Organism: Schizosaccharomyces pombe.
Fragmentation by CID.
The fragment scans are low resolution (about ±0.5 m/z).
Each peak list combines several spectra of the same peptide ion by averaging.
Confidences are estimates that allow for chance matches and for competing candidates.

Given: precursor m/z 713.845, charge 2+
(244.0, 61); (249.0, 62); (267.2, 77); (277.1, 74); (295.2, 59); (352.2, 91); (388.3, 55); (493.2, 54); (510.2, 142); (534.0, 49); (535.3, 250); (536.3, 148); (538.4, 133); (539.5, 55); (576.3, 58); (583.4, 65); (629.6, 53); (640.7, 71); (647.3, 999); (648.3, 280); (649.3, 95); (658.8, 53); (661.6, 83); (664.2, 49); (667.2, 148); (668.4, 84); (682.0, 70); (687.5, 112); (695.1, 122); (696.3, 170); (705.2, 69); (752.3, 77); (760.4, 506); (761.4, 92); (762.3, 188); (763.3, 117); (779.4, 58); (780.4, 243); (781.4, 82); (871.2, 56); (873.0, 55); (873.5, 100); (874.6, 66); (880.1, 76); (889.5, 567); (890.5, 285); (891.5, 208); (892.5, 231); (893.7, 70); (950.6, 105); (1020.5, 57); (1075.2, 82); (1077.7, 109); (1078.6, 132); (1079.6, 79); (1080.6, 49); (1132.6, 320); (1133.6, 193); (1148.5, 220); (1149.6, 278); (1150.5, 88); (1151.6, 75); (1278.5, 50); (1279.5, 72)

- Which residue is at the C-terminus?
  Arginine (R).

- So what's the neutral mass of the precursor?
  Neutral mass = 2 × (m/z − 1.00728) = 1425.675 Da.

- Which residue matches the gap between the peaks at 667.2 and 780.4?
  Gap: 113.2 | Match: leucine or isoleucine (L/I) | Residue mass: 113.1

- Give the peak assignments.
  647.3 -> y5; 760.4 -> y6; 889.5 -> y7; 1132.6 -> y9; 1279.5 -> y10; 295.2 -> b2; 352.2 -> b3; 667.2 -> b5; 780.4 -> b6; 277.1 -> b2-H2O; 762.3 -> b6-H2O; 267.2 -> a2; 510.2 -> a4; 538.4 -> b4 or y8++; 648.3 -> y5 M+1; 761.4 -> y6 M+1; 763.3 -> b6-H2O M+1; 781.4 -> b6 M+1; 890.5 -> y7 M+1; 1133.6 -> y9 M+1

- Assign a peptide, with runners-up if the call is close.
  FFGWELPM(ox)LDR
Match confidence: 99%

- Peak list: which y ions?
  y5, y6, y7, y9 and y10.

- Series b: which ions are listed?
  b2, b3, b5 and b6.

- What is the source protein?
  ATP-binding cassette transporter abc4 (abc4, Q9P7V2), residues 490 to 500.

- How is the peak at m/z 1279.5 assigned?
  m/z 1279.5, ion y10, the last 10 residues (FGWELPMLDR), charge 1+.